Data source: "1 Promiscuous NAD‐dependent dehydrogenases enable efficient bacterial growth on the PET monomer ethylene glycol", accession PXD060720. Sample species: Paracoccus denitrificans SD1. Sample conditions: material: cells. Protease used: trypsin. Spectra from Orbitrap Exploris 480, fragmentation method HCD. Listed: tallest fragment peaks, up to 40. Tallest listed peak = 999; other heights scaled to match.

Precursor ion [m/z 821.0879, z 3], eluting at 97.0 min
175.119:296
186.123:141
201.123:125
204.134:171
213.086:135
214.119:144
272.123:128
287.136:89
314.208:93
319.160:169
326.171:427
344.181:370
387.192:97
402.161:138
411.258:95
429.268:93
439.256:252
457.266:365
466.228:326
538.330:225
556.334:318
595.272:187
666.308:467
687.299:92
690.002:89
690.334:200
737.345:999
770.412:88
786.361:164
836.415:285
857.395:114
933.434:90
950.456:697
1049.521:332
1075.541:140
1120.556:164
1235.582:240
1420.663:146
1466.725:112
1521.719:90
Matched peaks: 204.134: y2 +GK | 319.160: y3 +D | 466.228: y4 +F | 595.272: y5 +E | 666.308: y6 +A | 737.345: y7 +A | 836.415: y8 +V | 950.456: y9 +N | 1049.521: y10 +V | 1120.556: y11 +A | 1235.582: y12 +D | 1420.663: y14 +GQ | 1521.719: y15 +T | 344.181: b3 +ETL | 457.266: b4 +L | 556.334: b5 +V | 186.123: y2-H2O | 933.434: y9-NH3 | 213.086: b2-H2O | 326.171: b3-H2O | 439.256: b4-H2O | 429.268: a4 | 214.119: internal-VN | 272.123: internal-VDG | 287.136: internal-TGQ | 402.161: internal-TGQD
Match: ETLLVVDGLTGQDAVNVAAEFDGK, 99%
PTMs: none
Chemical formula: C107H173N27O39
Monoisotopic mass: 2460.2384 Da
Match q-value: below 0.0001
Protein match: Signal recognition particle protein (ffh, A1B8V0)
Position in protein: 217-240
Organism: Paracoccus denitrificans
Order not shown by the fragments: E1-L3, V6-L9, G11-Q12, G23-K24